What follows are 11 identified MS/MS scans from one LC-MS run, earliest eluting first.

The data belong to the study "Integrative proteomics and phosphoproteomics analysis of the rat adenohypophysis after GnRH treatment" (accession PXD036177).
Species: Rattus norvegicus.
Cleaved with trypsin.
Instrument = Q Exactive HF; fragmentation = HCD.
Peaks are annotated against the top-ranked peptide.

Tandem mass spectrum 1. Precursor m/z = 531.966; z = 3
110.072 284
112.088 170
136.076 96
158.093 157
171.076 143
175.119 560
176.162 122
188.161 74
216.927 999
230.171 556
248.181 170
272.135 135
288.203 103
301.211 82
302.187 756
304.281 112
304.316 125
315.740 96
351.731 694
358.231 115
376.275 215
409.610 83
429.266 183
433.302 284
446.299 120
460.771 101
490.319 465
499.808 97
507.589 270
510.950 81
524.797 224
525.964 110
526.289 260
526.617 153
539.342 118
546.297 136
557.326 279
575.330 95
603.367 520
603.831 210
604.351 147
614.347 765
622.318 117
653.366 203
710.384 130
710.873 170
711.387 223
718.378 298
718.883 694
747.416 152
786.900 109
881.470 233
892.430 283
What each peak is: 351.73 = b2^2, 175.12 = y1, 230.17 = tag ion, 892.43 = y8, 526.29 = prec-NH3^3, 524.80 = b5^2, 603.83 = b7^2, 653.37 = b8^2, 112.09 = Imm-R-NH3, 158.09 = y1-NH3, 546.30 = y5, 272.14 = y2-NH3, 710.38 = b9^2, 525.96 = prec-H2O^3, 460.77 = b4^2
Top candidate: (+229.16)-K(+229.16)DSMQTGVNR
Probability: 99%

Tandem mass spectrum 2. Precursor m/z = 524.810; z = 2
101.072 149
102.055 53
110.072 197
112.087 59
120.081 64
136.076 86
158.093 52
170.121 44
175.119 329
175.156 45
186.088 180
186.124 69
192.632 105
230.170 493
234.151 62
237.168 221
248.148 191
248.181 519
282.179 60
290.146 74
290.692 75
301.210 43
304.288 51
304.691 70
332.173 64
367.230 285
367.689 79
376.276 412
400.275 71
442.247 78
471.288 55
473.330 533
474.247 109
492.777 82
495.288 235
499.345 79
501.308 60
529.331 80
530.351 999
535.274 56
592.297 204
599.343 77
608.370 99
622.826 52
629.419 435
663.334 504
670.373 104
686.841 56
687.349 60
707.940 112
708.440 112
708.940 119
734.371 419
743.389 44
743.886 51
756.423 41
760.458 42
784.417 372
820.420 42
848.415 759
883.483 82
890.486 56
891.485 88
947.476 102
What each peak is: 230.17 = tag ion, 175.12 = y1, 499.35 = b3, 400.28 = b2, 120.08 = Imm-F, 112.09 = Imm-R-NH3, 158.09 = y1-NH3, 301.21 = b1, 760.46 = b5
Top candidate: (+229.16)-AVVFNNR
Probability: 90%

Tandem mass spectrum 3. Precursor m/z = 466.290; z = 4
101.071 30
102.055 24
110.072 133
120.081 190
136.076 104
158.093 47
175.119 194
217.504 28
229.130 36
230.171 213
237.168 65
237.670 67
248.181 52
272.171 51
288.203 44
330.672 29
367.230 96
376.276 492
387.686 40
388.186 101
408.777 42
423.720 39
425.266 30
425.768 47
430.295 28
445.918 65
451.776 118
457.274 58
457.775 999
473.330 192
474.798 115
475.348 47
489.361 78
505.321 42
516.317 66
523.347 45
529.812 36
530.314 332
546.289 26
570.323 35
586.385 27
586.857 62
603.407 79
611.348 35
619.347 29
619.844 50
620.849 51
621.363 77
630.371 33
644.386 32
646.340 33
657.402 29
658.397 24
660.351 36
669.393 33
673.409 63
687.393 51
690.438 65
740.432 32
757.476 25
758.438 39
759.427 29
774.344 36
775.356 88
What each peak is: 457.78 = b4-NH3^2, 376.28 = y1, 530.31 = b5^2, 230.17 = tag ion, 603.41 = y3, 489.36 = y2, 621.36 = b7-H2O^2, 690.44 = y4, 673.41 = y4-NH3, 586.86 = b6^2, 457.27 = b4-H2O^2, 687.39 = b8^2, 408.78 = b3^2, 630.37 = b7^2, 101.07 = Imm-Q, 586.39 = y3-NH3
Top candidate: (+229.16)-K(+229.16)TQDQISNIK(+229.16)
Probability: 99%

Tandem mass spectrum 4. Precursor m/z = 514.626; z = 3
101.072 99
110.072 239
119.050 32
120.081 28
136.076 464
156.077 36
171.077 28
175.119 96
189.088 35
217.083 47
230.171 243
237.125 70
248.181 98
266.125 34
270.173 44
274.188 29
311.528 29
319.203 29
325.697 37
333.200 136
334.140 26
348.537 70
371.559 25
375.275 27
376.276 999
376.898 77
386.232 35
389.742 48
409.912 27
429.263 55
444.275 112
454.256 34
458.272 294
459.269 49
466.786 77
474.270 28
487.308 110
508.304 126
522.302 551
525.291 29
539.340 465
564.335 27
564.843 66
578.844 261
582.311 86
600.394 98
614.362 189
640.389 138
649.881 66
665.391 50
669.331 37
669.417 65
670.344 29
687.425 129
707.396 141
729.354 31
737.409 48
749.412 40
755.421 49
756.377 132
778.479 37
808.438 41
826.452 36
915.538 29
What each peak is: 230.17 = tag ion, 110.07 = Imm-H, 756.38 = y8, 687.43 = b5, 487.31 = b3, 600.39 = b4, 175.12 = y1, 582.31 = y6, 669.42 = b5-H2O, 454.26 = y4, 525.29 = y5
Top candidate: (+229.16)-SGLLSVSSGAAAHR
Probability: 99%

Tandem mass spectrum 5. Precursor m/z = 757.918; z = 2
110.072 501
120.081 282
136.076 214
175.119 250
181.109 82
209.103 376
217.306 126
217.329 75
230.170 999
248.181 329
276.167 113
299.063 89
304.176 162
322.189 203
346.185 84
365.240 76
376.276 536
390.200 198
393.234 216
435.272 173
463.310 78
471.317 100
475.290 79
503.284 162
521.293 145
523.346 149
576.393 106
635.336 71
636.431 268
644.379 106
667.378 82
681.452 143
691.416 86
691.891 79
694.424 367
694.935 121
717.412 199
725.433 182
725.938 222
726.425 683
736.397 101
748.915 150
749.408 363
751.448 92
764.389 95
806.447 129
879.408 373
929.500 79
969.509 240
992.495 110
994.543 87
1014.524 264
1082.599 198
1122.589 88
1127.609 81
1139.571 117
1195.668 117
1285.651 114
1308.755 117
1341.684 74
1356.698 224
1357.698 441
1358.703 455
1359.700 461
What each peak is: 230.17 = tag ion, 376.28 = y1, 879.41 = b5, 749.41 = prec-NH3^2, 120.08 = Imm-F, 636.43 = y3, 393.23 = b1, 136.08 = Imm-Y, 503.28 = b2-H2O, 748.92 = prec-H2O^2, 523.35 = y2, 521.29 = b2, 1139.57 = b7, 992.50 = b6, 764.39 = b4, 751.45 = y4, 1122.59 = y7, 994.54 = y6, 365.24 = a1, 635.34 = b3
Top candidate: (+229.16)-YQNEDLFK(+229.16)
Probability: 99%
Apparently also in the isolation window: (+229.16)-C(+57.02)LPVTELENGR (2+, m/z 758.91): 175.12 = y1, 346.19 = y3, 929.50 = b6, 1014.52 = y9, 1127.61 = y10

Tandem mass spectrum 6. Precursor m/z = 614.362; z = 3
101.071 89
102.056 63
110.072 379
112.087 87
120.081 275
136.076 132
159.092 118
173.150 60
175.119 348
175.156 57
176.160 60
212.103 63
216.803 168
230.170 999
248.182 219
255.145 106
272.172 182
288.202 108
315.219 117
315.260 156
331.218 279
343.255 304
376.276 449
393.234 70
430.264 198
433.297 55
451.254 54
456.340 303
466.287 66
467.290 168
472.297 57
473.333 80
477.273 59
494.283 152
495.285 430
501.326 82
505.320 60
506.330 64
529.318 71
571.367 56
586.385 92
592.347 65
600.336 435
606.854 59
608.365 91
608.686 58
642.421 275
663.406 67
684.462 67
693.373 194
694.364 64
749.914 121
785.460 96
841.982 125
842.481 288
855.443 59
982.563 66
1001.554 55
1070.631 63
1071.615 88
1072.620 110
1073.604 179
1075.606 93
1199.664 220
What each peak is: 230.17 = tag ion, 600.34 = y9^2, 175.12 = y1, 343.26 = b1, 456.34 = b2, 642.42 = b3, 1199.66 = y9, 430.26 = y5^2, 693.37 = y10^2, 272.17 = y2, 315.26 = a1, 749.91 = y11^2, 159.09 = Imm-W, 315.22 = y3^2, 255.15 = y2-NH3, 785.46 = b10^2, 608.37 = prec-H2O^3, 112.09 = Imm-R-NH3, 982.56 = b7, 212.10 = internal PGG, 102.06 = Imm-E, 608.69 = prec-NH3^3
Top candidate: (+229.16)-IIWPGGETEK(+229.16)PR
Probability: 99%

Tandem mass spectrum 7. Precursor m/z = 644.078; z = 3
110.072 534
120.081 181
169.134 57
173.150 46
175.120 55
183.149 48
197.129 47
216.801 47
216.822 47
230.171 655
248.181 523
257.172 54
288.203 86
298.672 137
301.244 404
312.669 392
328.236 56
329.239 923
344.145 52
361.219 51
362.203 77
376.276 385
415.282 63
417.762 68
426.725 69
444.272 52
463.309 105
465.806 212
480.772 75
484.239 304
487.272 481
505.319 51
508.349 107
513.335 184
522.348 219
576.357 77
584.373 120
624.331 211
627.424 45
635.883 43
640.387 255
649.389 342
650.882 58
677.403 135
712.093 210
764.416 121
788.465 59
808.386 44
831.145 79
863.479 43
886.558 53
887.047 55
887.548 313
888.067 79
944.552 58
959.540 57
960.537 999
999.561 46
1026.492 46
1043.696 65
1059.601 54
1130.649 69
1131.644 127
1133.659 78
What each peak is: 230.17 = tag ion, 376.28 = y1, 887.55 = y6, 522.35 = b5^2, 465.81 = b4^2, 513.34 = b5-H2O^2, 677.40 = y4, 576.36 = y3, 1043.70 = b5, 415.28 = b3^2, 444.27 = y6^2, 505.32 = y2, 627.42 = b7^2
Top candidate: (+229.16)-LK(+229.16)ETIPLTAEK(+229.16)
Probability: 99%

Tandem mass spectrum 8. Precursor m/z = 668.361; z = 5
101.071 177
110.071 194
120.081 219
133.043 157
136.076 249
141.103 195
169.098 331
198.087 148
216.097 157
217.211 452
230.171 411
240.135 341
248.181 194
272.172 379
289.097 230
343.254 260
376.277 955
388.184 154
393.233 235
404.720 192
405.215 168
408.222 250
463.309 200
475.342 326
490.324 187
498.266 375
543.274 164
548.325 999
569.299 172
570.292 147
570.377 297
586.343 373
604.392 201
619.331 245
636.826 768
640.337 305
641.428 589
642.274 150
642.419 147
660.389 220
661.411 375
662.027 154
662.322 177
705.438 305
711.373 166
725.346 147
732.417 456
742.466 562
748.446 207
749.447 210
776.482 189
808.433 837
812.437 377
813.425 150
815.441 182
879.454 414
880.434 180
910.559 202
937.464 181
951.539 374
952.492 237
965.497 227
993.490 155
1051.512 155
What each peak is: 808.43 = y8, 641.43 = b5, 742.47 = b6, 230.17 = tag ion, 272.17 = y2, 498.27 = y4, 240.14 = internal APA, 640.34 = y6, 570.38 = b4, 408.22 = internal PAPAA, 910.56 = b8, 404.72 = y8^2, 937.46 = y9, 101.07 = Imm-Q, 569.30 = y5, 711.37 = y7, 642.27 = internal PSAQEE, 725.35 = y14^2
Top candidate: (+229.16)-AVAVATPAPAAPAAVSAAATPSAQEEPAAAPEPR
Probability: 90%

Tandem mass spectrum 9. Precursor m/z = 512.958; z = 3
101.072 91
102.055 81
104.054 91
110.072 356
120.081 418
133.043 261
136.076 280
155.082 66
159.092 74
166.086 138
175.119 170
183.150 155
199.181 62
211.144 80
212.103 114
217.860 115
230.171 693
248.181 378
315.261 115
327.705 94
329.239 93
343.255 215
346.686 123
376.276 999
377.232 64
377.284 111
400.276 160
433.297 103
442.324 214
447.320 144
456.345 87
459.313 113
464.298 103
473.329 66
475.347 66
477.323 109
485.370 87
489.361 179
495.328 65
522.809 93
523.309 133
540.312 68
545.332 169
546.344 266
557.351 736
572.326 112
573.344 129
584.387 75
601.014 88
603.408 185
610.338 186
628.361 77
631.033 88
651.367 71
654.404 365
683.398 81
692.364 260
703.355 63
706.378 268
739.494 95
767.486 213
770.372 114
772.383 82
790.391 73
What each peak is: 376.28 = y1, 557.35 = b3, 230.17 = tag ion, 654.40 = b4, 706.38 = y4-CH4SO, 546.34 = y3-CH4SO, 133.04 = Imm-C(cam), 343.26 = b1, 442.32 = b2, 767.49 = b5, 610.34 = y3, 523.31 = y2, 315.26 = a1, 770.37 = y4, 459.31 = y2-CH4SO, 739.49 = a5, 104.05 = Imm-M
Top candidate: (+229.16)-LVDPLC(+57.02)SM(+15.99)K(+229.16)
Probability: 99%

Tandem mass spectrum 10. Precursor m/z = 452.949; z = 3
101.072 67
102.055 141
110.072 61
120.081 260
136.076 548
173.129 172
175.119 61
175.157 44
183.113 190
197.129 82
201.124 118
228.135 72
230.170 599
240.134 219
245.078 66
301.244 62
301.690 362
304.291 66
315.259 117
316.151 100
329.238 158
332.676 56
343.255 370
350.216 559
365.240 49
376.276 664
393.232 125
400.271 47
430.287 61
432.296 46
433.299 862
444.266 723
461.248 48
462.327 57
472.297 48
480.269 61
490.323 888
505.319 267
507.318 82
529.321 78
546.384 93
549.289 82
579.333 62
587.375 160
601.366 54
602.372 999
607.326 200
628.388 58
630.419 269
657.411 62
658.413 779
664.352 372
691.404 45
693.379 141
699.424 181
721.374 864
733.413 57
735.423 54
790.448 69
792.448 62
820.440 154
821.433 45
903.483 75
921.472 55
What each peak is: 602.37 = y3, 490.32 = b2, 658.41 = b4, 376.28 = y1, 230.17 = tag ion, 350.22 = y4^2, 343.26 = b1, 301.69 = y3^2, 630.42 = a4, 505.32 = y2, 120.08 = Imm-F, 699.42 = y4, 587.38 = b3, 102.06 = Imm-E, 315.26 = a1, 462.33 = a2
Top candidate: (+229.16)-LFPAPPEK(+229.16)
Probability: 99%

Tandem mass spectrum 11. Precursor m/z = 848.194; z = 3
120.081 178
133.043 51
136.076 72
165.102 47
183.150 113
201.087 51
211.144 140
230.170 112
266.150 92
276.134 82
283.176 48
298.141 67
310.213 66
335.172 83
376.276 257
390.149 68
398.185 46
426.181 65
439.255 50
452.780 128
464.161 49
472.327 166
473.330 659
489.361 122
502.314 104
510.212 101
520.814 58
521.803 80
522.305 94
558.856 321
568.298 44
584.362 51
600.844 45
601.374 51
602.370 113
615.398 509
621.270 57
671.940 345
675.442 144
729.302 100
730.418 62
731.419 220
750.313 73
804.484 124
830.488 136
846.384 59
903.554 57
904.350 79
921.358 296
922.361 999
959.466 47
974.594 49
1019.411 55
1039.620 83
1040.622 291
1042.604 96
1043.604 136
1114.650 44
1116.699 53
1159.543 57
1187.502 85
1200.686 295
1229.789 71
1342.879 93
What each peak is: 615.40 = b7^2, 671.94 = b8^2, 558.86 = b6^2, 1200.69 = y8, 376.28 = y1, 675.44 = y3, 452.78 = b4^2, 804.48 = y4, 489.36 = y2, 230.17 = tag ion, 502.31 = b5^2, 1342.88 = b8, 1229.79 = b7, 298.14 = internal PEA, 903.55 = y5, 1116.70 = b6, 974.59 = y6, 600.84 = y8^2
Top candidate: (+229.16)-TK(+229.16)TDVIILPEAVEWIK(+229.16)
Probability: 90%